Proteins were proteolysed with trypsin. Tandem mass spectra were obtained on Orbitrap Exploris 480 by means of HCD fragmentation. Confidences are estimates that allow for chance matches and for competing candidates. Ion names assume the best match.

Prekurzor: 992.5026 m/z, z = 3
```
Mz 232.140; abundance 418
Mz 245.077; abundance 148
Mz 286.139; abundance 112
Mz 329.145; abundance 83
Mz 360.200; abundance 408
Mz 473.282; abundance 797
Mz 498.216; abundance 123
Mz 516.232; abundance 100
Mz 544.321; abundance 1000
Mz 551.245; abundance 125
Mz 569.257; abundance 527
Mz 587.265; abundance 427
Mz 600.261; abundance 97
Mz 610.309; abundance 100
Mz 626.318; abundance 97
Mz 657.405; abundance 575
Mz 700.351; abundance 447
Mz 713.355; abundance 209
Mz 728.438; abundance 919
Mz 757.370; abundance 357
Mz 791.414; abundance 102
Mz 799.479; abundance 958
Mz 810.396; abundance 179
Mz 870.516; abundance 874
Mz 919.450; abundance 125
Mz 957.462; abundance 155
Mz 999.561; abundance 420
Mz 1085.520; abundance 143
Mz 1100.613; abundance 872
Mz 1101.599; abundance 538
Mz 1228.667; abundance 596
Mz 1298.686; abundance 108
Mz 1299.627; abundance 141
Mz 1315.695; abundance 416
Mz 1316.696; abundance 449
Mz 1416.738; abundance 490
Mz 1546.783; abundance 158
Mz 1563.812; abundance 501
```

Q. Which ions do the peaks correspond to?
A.
232.140 → y2 +GR
360.200 → y3 +Q
473.282 → y4 +L
544.321 → y5 +A
657.405 → y6 +L
728.438 → y7 +A
799.479 → y8 +A
870.516 → y9 +A
999.561 → y10 +E
1100.613 → y11 +T
1228.667 → y13 +GA
1315.695 → y14 +S
1416.738 → y15 +T
1563.812 → y16 +F
1316.696 → y28++
245.077 → b2 +ED
516.232 → b5 +VAT
587.265 → b6 +A
700.351 → b7 +L
757.370 → b8 +G
957.462 → b10 +AE
1085.520 → b12 +GA
1299.627 → b14 +DV
1298.686 → y14-NH3
1546.783 → y16-NH3
498.216 → b5-H2O
569.257 → b6-H2O
810.396 → b9-H2O
286.139 → internal-DVA
329.145 → internal-AEGA

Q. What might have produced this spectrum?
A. EDVATALGAEGADVIFTSGATEAAALALQGR - firm

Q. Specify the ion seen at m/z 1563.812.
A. m/z 1563.812, ion y16, the last 16 residues (FTSGATEAAALALQGR), charge 1+.

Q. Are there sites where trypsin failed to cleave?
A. Zero missed sites.

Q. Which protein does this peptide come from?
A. Cysteine desulfurase (Pden_3963, A1B935), residues 51 to 81.

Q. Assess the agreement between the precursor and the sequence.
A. Taking 992.5034 as the calculated m/z, the error equals -0.8 ppm.